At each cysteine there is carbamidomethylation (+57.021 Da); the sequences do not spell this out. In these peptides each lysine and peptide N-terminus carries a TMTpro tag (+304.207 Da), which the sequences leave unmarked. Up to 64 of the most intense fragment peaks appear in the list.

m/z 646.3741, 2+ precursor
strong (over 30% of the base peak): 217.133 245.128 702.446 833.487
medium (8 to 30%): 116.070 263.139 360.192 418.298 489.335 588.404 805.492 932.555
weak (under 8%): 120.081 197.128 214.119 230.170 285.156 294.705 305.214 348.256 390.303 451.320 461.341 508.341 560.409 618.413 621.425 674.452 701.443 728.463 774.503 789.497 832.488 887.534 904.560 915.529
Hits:
#1 LAVNMVPFP - secure, 99%
Mods: only the fixed ones
Explained intensity: 82%
Bond coverage: 8 of 8
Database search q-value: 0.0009
Precursor neutral mass: 1290.734 Da
Order taken from the database: none
Peak labels: y1 at 116.070, immonium F at 120.081, int. VP at 197.128, int. VN at 214.119, y2-18 at 245.128, y2 at 263.139, int. AVN at 285.156, tag ion at 305.214, y3 at 360.192, a1 at 390.303, b1 at 418.298, a2 at 461.341, b2 at 489.335, a3 at 560.409, b3 at 588.404, a4 at 674.452, b4 at 702.446, a5 at 805.492, b5 at 833.487, a6 at 904.560, b6-17 at 915.529, b6 at 932.555

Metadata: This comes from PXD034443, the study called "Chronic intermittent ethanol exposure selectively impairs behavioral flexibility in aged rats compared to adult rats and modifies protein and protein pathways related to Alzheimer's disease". Species of origin: Rattus norvegicus. Experimental condition: material: hippocampus; time: aged (70 weeks old at start); tmt mix: ethanol gavage and water gavage rats; fraction: 16. Digestion: trypsin. Tandem mass spectra were obtained on Q Exactive HF.